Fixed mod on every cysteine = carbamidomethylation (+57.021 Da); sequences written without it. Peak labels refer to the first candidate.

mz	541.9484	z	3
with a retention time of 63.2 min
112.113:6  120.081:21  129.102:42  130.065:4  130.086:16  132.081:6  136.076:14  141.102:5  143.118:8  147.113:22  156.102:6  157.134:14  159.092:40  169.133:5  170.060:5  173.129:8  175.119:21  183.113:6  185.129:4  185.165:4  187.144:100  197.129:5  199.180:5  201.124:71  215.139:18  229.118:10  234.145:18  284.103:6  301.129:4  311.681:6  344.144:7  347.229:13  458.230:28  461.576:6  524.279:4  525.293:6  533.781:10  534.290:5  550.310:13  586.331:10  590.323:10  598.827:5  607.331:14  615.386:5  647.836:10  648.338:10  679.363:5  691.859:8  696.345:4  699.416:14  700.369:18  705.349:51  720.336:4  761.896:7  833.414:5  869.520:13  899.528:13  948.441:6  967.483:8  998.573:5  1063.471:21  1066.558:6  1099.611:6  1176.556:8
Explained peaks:
147.113 y1 +K
234.145 y2 +S
347.229 y3 +L
967.483 y8
1066.558 y9 +V
533.781 y9²⁺
590.323 y10²⁺ +I
647.836 y11²⁺ +D
705.349 y12²⁺ +D
761.896 y13²⁺ +L
215.139 b2 +TL
129.102 y1-H2O
130.086 y1-NH3
197.129 b2-H2O
187.144 a2
344.144 internal LDD
136.076 immonium Y
648.338 y11²⁺ iso1
Proposed peptide: TLDDIVGRYEDLSK
Estimated confidence: 99%
Formula: C70H114N18O26 | Precursor mass error: +5.0 ppm | Share of listed intensity explained: 43% | Backbone bonds with an ion: 9 of 13 | Order not fixed by the main ion series: G7-D11

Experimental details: The study covers Homo sapiens and Mus musculus. Digested with trypsin. How were the spectra acquired? On Q Exactive, using HCD.